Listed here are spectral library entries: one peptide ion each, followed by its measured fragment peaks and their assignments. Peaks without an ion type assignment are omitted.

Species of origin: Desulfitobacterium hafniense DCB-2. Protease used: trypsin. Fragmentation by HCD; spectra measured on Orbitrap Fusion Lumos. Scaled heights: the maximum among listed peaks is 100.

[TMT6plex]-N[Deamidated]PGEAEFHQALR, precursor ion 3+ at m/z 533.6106
102.055, 22 (Imm-E) | 110.072, 100 (Imm-H) | 120.081, 46 (Imm-F) | 155.082, 6 (int(PG)) | 158.093, 10 (y1-NH3) | 175.120, 41 (y1) | 201.088, 8 (int(EA)) | 230.171, 30 (tag ion) | 257.141, 6 (int(FH-CO)) | 266.126, 11 (int(HQ))
271.177, 7 (y2-NH3) | 284.125, 8 (int(PGE)) | 285.136, 16 (int(FH)) | 288.204, 7 (y2) | 312.684, 37 (y5++) | 345.199, 68 (b1) | 355.163, 5 (int(PGEA)) | 359.242, 26 (y3) | 386.218, 9 (y6++) | 413.195, 5 (int(FHQ))
442.252, 6 (b2) | 469.290, 9 (y4-H2O) | 470.274, 13 (y4-NH3) | 484.206, 5 (int(PGEAE)) | 487.301, 71 (y4) | 499.274, 36 (b3) | 600.321, 19 (a4) | 624.360, 61 (y5) | 628.317, 88 (b4) | 671.358, 10 (a5)
699.354, 49 (b5) | 771.428, 32 (y6) | 800.401, 17 (a6) | 828.397, 69 (b6) | 900.471, 15 (y7) | 947.470, 11 (a7) | 971.508, 10 (y8) | 975.466, 22 (b7) | 1157.574, 5 (y10) | 1158.575, 7 (y10 13C)
Match confidence: very strong